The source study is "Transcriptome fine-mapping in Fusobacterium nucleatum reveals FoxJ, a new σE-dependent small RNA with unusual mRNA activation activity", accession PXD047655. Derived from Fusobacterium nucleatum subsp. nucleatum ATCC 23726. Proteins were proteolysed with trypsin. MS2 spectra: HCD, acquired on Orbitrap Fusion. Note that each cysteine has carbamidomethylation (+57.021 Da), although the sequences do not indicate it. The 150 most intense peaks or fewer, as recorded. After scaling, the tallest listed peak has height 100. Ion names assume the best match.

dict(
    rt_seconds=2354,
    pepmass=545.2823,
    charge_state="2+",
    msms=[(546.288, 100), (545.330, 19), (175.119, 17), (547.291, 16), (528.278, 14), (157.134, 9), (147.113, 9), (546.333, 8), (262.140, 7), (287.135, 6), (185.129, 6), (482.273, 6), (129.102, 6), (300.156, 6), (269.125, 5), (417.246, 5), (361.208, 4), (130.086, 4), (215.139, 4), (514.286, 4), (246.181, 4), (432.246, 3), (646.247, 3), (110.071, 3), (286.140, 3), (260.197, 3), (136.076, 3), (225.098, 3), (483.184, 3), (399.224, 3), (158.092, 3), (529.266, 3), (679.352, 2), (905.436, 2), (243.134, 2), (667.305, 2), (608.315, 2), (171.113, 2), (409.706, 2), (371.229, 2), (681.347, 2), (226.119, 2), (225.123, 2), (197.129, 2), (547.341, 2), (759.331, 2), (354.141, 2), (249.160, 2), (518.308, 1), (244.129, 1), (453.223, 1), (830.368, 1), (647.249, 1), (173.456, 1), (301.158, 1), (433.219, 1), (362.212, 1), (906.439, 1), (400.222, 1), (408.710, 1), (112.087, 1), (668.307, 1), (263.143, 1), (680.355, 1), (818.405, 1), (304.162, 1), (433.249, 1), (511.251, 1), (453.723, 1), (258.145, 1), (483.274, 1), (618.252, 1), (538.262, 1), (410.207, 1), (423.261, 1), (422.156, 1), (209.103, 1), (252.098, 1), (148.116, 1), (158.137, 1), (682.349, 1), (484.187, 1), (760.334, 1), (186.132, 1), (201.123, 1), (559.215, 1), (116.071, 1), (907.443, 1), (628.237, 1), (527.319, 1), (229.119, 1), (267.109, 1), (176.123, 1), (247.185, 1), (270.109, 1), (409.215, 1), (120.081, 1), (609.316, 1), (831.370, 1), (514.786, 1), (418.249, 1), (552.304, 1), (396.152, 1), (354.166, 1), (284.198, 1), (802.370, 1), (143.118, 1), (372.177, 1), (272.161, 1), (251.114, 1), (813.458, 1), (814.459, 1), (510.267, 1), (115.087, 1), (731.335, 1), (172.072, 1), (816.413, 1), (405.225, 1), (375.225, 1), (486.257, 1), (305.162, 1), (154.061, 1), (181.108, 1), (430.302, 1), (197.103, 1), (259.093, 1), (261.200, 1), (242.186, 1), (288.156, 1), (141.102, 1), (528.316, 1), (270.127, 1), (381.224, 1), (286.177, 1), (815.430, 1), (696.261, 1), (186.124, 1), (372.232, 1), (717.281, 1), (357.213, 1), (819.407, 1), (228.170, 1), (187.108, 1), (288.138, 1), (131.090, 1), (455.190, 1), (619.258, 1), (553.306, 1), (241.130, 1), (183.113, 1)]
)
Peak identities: y(1)+ (147.113), y(2)+ (260.197), y(3)+ (423.261), y(4)+ (552.304), y(5)+ (681.347), y(6)+ (818.405), y(6)++ (409.706), y(7)+ (905.436), y(7)++ (453.223), b(2)+ (185.129), b(3)+ (272.161), b(5)+ (538.262), b(6)+ (667.305), b(7)+ (830.368), y(1)-H2O+ (129.102), y(1)-NH3+ (130.086), y(2)-H2O+ (242.186), a(2)+ (157.134), a(5)+ (510.267), a(7)+ (802.370), int SHE (354.141), int HEE (396.152), int EEY (422.156), int SHEE (483.184), int HEEY (559.215), Imm-H (110.071), Imm-Y (136.076), y(1)-NH3+ isotope (131.090), y(1)+ isotope (148.116), a(2)+ isotope (158.137), b(2)+ isotope (186.132), y(2)+ isotope (261.200), y(6)++ isotope (410.207), y(7)++ isotope (453.723), int SHEE isotope (484.187), y(4)+ isotope (553.306), b(6)+ isotope (668.307), y(5)+ isotope (682.349), y(6)+ isotope (819.407), b(7)+ isotope (831.370), y(7)+ isotope (906.439), y(7)+ 2nd isotope (907.443)
Peptide: AISHEEYIK
Probability correct: 0.99
Elemental formula: C49H76N12O16 | Theoretical neutral mass: 1088.5502 Da | Protein: Methyltransferase domain protein (HMPREF0397_1776, D5REZ1) | Residues whose order the peaks leave open: A1-I2